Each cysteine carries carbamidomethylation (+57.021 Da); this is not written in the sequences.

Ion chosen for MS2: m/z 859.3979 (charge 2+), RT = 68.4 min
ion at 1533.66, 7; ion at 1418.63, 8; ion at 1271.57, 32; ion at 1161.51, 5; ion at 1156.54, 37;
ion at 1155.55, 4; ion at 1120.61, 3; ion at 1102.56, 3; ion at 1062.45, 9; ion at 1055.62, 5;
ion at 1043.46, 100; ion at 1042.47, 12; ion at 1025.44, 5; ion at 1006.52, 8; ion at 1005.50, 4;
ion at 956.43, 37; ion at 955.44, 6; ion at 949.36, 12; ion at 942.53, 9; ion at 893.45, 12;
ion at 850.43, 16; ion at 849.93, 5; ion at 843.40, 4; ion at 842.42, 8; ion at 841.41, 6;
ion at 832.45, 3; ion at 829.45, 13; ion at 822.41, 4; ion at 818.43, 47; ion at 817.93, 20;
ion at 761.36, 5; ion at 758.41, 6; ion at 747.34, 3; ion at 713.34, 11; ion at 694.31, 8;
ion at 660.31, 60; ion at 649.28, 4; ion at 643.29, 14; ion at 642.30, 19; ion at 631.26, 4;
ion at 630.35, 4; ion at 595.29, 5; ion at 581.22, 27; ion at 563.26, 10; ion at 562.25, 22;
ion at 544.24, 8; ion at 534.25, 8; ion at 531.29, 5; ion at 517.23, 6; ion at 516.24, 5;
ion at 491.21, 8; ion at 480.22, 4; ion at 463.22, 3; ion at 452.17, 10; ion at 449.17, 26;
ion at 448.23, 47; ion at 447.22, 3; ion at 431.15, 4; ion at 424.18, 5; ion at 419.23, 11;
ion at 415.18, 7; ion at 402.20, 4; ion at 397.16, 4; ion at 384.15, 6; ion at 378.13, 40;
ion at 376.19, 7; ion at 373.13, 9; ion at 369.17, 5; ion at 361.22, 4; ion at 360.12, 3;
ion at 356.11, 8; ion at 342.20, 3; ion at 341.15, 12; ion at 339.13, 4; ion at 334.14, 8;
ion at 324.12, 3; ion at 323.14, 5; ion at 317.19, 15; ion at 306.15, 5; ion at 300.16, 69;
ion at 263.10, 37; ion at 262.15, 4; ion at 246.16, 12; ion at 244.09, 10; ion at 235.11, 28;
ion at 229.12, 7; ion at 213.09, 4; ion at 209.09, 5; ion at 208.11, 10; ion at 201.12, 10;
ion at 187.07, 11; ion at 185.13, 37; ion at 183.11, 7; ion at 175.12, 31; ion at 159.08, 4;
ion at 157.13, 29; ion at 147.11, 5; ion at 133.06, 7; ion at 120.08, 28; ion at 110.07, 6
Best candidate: IADFDLSN(-nh3)QAPDMAAR (60%); else IADFDLSNQ(-nh3)APDMAAR (15%)
The site of the modification is ambiguous.
What each peak is, taking the likeliest candidate:
mz,ion
120.08,Imm-F
157.13,a2
159.08,int. AD-CO
175.12,y1
183.11,int. LS-H2O
185.13,b2
187.07,int. AD
201.12,int. LS
213.09,int. PD
229.12,int. DL
235.11,int. DF-CO
246.16,y2
263.10,int. DF
300.16,b3
317.19,y3
334.14,int. ADF
376.19,int. FDL
378.13,int. DFD
384.15,int. SN(-nh3)QA
419.23,a4
447.22,b4
448.23,y4
449.17,int. ADFD
463.22,int. FDLS
491.21,int. DFDL
534.25,a5
544.24,b5-H2O
562.25,b5
563.26,y5
642.30,y6-H2O
643.29,y6-NH3
660.31,y6
713.34,y7-H2O
841.41,y8-H2O
956.43,y9
1025.44,y10-H2O
1043.46,y10
1156.54,y11
1271.57,y12
1418.63,y13
1533.66,y14

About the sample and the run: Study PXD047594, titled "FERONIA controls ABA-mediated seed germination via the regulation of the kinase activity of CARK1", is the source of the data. Source organism: Arabidopsis thaliana. The proteins underwent trypsin digestion. Mass spectrometer: Q Exactive HF. Fragmentation method: HCD.